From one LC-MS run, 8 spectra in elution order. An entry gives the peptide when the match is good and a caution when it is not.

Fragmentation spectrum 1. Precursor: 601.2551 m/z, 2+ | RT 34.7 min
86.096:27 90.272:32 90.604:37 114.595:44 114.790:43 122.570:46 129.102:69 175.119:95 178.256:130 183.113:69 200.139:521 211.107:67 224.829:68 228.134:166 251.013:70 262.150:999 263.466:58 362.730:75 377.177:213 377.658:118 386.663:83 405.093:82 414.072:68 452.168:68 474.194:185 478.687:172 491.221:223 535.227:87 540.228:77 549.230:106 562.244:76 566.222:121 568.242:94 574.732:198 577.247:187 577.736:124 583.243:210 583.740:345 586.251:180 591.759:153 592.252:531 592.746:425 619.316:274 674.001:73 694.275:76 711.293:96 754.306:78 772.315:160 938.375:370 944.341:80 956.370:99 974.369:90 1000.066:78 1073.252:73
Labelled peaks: 175.119: y1+ +R | 262.150: y2+ +S | 377.177: y3+ +D | 491.221: y4+ +N | 619.316: y5+ +K | 772.315: y6+ +E[Cation:Al] | 386.663: y6++ | 974.369: y8+ +SD | 228.134: b2+ +NL | 711.293: b6+ | 474.194: y4-NH3+ | 754.306: y6-H2O+ | 377.658: y6-H2O++ | 956.370: y8-H2O+ | 478.687: y8-H2O++ | 535.227: y9-H2O++ | 211.107: b2-NH3+ | 200.139: a2+ | 592.252: precursor-H2O++ | 592.746: precursor-NH3++ | 86.096: imm. L/I
Rank 1: NLSDEKNDSR with an aluminium ion in place of three protons (+23.958 Da); the site is not settled, probability 0.90

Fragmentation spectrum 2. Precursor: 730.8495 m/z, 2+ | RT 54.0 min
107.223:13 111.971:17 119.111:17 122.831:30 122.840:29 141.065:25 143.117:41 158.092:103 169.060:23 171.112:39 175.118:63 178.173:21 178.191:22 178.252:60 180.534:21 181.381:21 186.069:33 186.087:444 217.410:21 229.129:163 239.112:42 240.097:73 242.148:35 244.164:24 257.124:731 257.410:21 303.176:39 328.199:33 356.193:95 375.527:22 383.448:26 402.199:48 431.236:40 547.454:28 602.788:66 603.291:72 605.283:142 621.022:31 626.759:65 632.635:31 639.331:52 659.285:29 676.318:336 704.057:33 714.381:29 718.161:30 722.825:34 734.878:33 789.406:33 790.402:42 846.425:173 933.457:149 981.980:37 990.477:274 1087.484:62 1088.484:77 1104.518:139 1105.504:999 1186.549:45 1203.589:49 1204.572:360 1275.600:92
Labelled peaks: 1104.518: y11+ | 1203.589: y12+ +V | 186.087: b2+ +AN | 257.124: b3+ +A | 356.193: b4+ +V | 1087.484: y11-NH3+ | 1186.549: y12-NH3+ | 169.060: b2-NH3+ | 239.112: b3-H2O+ | 240.097: b3-NH3+ | 158.092: a2+ | 229.129: a3+ | 328.199: a4+ | 1088.484: y11-NH3+ 13C
Rank 1: ANAVQNNNGNSAASK at M+1, probability 0.45; another sequence or form, probability 0.55

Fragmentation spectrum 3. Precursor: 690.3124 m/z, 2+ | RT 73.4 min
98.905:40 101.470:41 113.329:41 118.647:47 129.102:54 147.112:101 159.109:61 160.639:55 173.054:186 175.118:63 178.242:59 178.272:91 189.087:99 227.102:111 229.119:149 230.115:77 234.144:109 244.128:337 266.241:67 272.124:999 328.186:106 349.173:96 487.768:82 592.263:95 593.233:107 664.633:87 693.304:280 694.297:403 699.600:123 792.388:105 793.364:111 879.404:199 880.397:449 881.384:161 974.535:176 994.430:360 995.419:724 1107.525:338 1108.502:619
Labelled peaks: 147.112: y1+ +K | 234.144: y2+ +S | 349.173: y3+ +D | 593.233: y5+ +DQ[Deamidated] | 694.297: y6+ +T | 793.364: y7+ +V | 880.397: y8+ +S | 995.419: y9+ +D | 1108.502: y10+ +L | 173.054: b2+ +DG | 272.124: b3+ +V | 129.102: y1-H2O+ | 244.128: a3+ | 229.119: internal LD | 328.186: internal VLD
Rank 1: DGVLDSVTDQ[Deamidated]DSK, probability 0.80; another sequence or form, probability 0.20

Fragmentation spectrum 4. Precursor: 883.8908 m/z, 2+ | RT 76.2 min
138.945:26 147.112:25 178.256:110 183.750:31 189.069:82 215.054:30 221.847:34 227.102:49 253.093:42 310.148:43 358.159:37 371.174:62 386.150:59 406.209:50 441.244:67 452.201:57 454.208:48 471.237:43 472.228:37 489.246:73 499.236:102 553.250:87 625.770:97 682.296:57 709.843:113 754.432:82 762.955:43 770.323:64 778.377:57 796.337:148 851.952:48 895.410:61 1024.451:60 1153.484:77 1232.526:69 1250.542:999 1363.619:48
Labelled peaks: 147.112: y1+ +K | 452.201: y3+ +C[+71.0371]M | 553.250: y4+ +T | 682.296: y5+ +E | 796.337: y6+ +N | 895.410: y7+ +V | 1024.451: y8+ +E | 1153.484: y9+ +E | 1250.542: y10+ +P | 625.770: y10++ | 1363.619: y11+ +L | 189.069: b2+ +MG | 1232.526: y10-H2O+ | 386.150: b5-H2O+ | 499.236: b6-H2O+ | 227.102: internal PE | 358.159: internal EEV
Rank 1: MGAGSLPEEVNETC[+71.0371]MK, probability 0.90

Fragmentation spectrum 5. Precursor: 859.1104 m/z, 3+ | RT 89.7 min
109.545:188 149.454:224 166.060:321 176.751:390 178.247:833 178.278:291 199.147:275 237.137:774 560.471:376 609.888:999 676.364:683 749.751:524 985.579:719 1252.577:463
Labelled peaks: 676.364: y6+ | 985.579: y9+ +PLV | 237.137: b2+ +VH | 1252.577: b10+
Rank 1: VHYLNPDHEFVHTPLVPFAVDK at M+1, probability 0.60; another sequence or form, probability 0.40

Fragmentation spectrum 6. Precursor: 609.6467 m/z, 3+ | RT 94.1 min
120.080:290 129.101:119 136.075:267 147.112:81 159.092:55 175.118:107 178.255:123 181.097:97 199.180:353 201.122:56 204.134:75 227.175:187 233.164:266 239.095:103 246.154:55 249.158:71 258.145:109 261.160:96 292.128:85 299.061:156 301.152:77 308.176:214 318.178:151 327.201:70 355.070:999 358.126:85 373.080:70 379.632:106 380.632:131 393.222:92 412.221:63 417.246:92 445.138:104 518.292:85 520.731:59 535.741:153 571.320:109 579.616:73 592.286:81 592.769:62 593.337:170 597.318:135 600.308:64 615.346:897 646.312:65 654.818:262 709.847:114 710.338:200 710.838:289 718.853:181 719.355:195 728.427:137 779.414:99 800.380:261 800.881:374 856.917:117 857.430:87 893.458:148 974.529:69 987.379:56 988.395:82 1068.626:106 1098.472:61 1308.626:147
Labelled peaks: 175.118: y1+ +R | 246.154: y2+ +A | 393.222: y3+ +F | 593.337: y5+ +SI | 779.414: y6+ +W | 893.458: y7+ +N | 1308.626: y11+ | 654.818: y11++ | 718.853: y12++ +Q | 800.380: y13++ +Y | 856.917: y14++ +L | 227.175: b2+ +IL | 518.292: b4+ +YQ | 646.312: y11-NH3++ | 709.847: y12-H2O++ | 710.338: y12-NH3++ | 199.180: a2+ | 301.152: internal GDK | 120.080: imm. F | 136.075: imm. Y | 159.092: imm. W | 710.838: y12-NH3++ 13C | 719.355: y12++ 13C | 800.881: y13++ 13C
Rank 1: ILYQN[Deamidated]GDKNWSIFAR at M+1, probability 0.90
Order not shown by the fragments: N5-K8, S11-I12

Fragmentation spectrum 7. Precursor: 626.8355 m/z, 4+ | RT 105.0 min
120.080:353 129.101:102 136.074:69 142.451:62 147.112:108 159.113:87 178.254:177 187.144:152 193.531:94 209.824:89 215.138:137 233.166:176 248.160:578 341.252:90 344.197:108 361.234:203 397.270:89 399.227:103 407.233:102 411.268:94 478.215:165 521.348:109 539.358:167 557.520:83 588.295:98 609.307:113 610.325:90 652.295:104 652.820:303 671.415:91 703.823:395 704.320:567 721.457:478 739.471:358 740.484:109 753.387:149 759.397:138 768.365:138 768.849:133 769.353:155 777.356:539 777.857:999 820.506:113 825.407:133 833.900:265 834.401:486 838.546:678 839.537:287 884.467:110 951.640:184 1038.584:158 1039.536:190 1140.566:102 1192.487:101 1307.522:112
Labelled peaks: 147.112: y1+ +K | 248.160: y2+ +T | 703.823: y12++ | 777.356: y13++ +F | 833.900: y14++ +L | 341.252: b3+ +KVL | 539.358: b5+ +PT | 739.471: b7+ +LS | 838.546: b8+ +V | 951.640: b9+ +L | 129.101: y1-H2O+ | 588.295: y5-NH3+ | 768.365: y13-H2O++ | 768.849: y13-NH3++ | 521.348: b5-H2O+ | 721.457: b7-H2O+ | 361.234: b7-H2O++ | 411.268: b8-NH3++ | 187.144: internal TL-CO | 215.138: internal TL | 399.227: internal PTLS | 120.080: imm. F | 704.320: y12++ 13C | 769.353: y13-NH3++ 13C | 777.857: y13++ 13C | 834.401: y14++ 13C
Rank 1: KVLPTLSVLFCGEIDHFKNDTK, probability 0.90

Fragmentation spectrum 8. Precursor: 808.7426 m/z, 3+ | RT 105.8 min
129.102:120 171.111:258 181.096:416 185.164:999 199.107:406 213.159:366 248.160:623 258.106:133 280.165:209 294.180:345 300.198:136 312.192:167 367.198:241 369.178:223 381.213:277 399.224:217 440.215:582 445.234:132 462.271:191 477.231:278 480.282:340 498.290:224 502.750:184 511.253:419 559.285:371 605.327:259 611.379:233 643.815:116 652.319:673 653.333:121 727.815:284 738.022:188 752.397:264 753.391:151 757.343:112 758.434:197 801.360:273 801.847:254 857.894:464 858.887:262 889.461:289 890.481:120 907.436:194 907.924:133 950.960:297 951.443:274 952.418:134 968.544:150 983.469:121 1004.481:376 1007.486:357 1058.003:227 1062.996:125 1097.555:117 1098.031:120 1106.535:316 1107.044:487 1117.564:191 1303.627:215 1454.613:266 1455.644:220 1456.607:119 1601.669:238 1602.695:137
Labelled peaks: 248.160: y2+ +TK | 477.231: y4+ +ND | 605.327: y5+ +K | 752.397: y6+ +F | 889.461: y7+ +H | 445.234: y7++ | 1004.481: y8+ +D | 502.750: y8++ | 1117.564: y9+ +I | 559.285: y9++ | 1303.627: y11+ +GE | 652.319: y11++ | 1454.613: y12+ +C[+47.9847] | 727.815: y12++ | 1601.669: y13+ +F | 801.360: y13++ | 857.894: y14++ +L | 907.436: y15++ +V | 1007.486: y17++ +LS | 1058.003: y18++ +T | 1106.535: y19++ +P | 738.022: y19+++ | 213.159: b2+ +VL | 611.379: b6+ | 129.102: y1-H2O+ | 643.815: y11-NH3++ | 1098.031: y19-NH3++ | 185.164: a2+ | 171.111: internal PT-CO | 181.096: internal PT-H2O | 199.107: internal PT | 294.180: internal LPT-H2O | 312.192: internal LPT | 399.224: internal PTLS | 498.290: internal PTLSV | 1107.044: y19++ 13C
Rank 1: VLPTLSVLFC[+47.9847]GEIDHFKNDTK, probability 0.40; another sequence or form, probability 0.60

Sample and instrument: Recorded for this sample: organism: Saccharomyces cerevisiae. Protease: trypsin. Fragmentation used: HCD.